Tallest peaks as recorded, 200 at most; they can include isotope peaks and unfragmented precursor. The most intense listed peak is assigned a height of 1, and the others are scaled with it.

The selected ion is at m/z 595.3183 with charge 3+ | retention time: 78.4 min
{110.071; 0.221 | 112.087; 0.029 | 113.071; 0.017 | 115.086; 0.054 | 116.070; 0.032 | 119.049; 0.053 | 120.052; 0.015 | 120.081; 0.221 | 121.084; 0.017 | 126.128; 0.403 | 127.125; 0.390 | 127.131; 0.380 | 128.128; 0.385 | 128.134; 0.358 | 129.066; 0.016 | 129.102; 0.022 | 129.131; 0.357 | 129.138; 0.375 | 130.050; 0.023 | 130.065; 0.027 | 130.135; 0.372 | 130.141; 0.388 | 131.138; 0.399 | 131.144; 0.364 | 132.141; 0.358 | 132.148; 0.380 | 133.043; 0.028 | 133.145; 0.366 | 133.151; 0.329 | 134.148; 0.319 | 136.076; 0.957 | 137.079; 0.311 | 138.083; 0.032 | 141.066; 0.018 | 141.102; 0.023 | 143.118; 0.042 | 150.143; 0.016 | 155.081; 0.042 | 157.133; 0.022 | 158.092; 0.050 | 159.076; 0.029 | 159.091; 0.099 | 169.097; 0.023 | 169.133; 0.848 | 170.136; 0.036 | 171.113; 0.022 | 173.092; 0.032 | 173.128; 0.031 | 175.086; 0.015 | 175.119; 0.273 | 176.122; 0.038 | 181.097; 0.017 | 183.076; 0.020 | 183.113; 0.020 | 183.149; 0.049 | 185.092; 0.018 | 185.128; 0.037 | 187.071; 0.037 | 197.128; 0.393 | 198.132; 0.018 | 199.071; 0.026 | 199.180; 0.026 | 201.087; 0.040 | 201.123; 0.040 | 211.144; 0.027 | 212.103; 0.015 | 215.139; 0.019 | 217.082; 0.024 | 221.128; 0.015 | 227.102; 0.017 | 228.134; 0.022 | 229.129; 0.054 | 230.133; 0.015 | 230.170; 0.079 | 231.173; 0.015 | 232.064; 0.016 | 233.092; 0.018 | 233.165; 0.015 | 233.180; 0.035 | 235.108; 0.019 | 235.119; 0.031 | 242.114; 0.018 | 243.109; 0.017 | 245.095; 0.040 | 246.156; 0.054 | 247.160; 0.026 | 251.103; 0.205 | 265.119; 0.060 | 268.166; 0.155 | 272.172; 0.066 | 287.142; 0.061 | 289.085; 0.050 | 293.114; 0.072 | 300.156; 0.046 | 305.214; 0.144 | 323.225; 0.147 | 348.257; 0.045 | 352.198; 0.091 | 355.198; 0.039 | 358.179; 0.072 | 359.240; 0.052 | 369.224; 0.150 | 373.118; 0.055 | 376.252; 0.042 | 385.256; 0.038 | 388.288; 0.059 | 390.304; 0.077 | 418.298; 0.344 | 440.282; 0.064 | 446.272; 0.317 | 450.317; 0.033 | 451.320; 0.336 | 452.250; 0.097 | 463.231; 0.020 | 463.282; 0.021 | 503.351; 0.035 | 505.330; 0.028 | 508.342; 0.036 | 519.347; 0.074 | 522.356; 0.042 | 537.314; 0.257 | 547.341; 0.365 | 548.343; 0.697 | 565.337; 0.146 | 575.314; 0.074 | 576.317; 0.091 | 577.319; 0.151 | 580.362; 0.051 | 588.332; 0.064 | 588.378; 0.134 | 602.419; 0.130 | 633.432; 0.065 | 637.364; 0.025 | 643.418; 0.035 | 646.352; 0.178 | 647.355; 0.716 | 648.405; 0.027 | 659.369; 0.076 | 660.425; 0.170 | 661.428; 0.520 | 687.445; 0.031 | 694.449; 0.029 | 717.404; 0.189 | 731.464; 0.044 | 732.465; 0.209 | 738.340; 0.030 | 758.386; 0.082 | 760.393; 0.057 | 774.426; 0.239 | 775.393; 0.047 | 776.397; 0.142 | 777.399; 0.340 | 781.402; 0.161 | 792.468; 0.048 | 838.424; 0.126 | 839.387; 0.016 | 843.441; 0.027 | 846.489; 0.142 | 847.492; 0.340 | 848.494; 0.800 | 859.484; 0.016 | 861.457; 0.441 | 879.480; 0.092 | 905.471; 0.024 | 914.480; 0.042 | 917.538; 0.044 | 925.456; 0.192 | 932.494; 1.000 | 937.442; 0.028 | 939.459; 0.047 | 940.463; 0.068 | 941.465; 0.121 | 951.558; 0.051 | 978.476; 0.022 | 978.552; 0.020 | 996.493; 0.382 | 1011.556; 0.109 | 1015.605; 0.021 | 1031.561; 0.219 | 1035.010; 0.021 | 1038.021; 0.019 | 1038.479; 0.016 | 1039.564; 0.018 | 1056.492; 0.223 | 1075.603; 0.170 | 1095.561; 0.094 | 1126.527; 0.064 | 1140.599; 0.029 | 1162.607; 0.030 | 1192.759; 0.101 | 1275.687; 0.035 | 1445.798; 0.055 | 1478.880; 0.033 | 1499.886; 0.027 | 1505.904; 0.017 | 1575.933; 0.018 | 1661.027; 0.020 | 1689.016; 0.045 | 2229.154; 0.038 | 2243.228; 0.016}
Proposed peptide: (tmtpro)-LELADYEAESLAR
Probability correct: 0.99
Formula: C72[13C]7H127N17[15N]2O27 | Theoretical neutral mass: 1782.9324 Da | Precursor error: +0.4 ppm | Share of listed intensity explained: 37% | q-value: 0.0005 | From protein: Regulator of G-protein signaling 7 (Rgs7, P49803) | Residues: 143-155 | Protein's organism: Rattus norvegicus
Peaks accounted for: 136.076 = immonium Y; 126.128 = tag reporter; 131.138 = tag reporter; 127.125 = tag reporter; 130.141 = tag reporter; 128.128 = tag reporter; 132.148 = tag reporter; 127.131 = tag reporter; 129.138 = tag reporter; 130.135 = tag reporter; 133.145 = tag reporter; 547.341 = b2; 131.144 = tag reporter; 128.134 = tag reporter; 132.141 = tag reporter; 129.131 = tag reporter; 418.298 = b1; 133.151 = tag reporter; 134.148 = tag reporter; 446.272 = y4; 175.119 = y1; 646.352 = y6; 660.425 = b3; 305.214 = whole tag; 846.489 = b5; 390.304 = a1; 519.347 = a2; 575.314 = y5; 246.156 = y2; 229.129 = y2-17; 359.240 = y3; 158.092 = y1-17; 775.393 = y7; 731.464 = b4; 176.122 = y1 M+1; 112.087 = immonium R-17; 230.133 = y2-17 M+1

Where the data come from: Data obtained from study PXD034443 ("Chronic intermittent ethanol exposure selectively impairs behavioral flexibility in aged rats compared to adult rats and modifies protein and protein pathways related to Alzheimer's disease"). The material is from Rattus norvegicus. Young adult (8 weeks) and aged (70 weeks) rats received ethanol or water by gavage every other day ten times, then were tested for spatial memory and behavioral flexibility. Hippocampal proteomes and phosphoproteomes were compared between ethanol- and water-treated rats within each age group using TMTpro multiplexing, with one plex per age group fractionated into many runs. The sample: material: hippocampus; time: young adult (8 weeks old at start); tmt mix: ethanol gavage and water gavage rats; fraction: 15. The peptides result from digestion with trypsin. The experiment used Q Exactive HF as its mass spectrometer.